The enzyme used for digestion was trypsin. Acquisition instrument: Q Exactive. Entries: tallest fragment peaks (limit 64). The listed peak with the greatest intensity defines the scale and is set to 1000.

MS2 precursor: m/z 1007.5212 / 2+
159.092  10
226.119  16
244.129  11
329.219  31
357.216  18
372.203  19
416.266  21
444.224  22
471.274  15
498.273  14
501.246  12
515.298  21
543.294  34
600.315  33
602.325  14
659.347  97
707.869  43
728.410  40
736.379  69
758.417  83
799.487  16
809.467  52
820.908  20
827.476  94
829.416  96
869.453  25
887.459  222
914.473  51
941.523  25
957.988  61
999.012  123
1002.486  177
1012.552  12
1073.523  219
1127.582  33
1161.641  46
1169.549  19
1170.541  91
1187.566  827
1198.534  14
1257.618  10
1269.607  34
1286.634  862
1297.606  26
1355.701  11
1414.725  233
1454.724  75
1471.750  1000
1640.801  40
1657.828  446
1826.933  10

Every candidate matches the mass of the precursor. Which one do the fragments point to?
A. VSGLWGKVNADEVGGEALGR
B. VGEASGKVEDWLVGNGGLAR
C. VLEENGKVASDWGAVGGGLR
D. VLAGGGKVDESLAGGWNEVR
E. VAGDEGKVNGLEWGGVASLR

Choice A (VSGLWGKVNADEVGGEALGR). How many b and y ions does each candidate match? 27 for A, 3 for B, 1 for C, 1 for D and 1 for E.

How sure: very strong, 99%
Peak annotations: 416.266 -> y4, 602.325 -> y6, 659.347 -> y7, 758.417 -> y8, 887.459 -> y9, 1002.486 -> y10, 1073.523 -> y11, 1187.566 -> y12, 1286.634 -> y13, 1414.725 -> y14, 707.869 -> y14^2+, 1471.750 -> y15, 736.379 -> y15^2+, 1657.828 -> y16, 829.416 -> y16^2+, 914.473 -> y18^2+, 957.988 -> y19^2+, 244.129 -> b3, 357.216 -> b4, 543.294 -> b5, 600.315 -> b6, 728.410 -> b7, 827.476 -> b8, 941.523 -> b9, 1012.552 -> b10, 1127.582 -> b11, 1355.701 -> b13, 869.453 -> y9-18, 1169.549 -> y12-18, 1170.541 -> y12-17, 1269.607 -> y13-17, 1454.724 -> y15-17, 1640.801 -> y16-17, 820.908 -> y16-17^2+, 226.119 -> b3-18, 809.467 -> b8-18, 498.273 -> b10-17^2+, 329.219 -> a4, 515.298 -> a5, 799.487 -> a8, 999.012 -> precursor-17^2+, 372.203 -> internal-WGK, 444.224 -> internal-SGLW, 471.274 -> internal-WGKV, 159.092 -> imm. W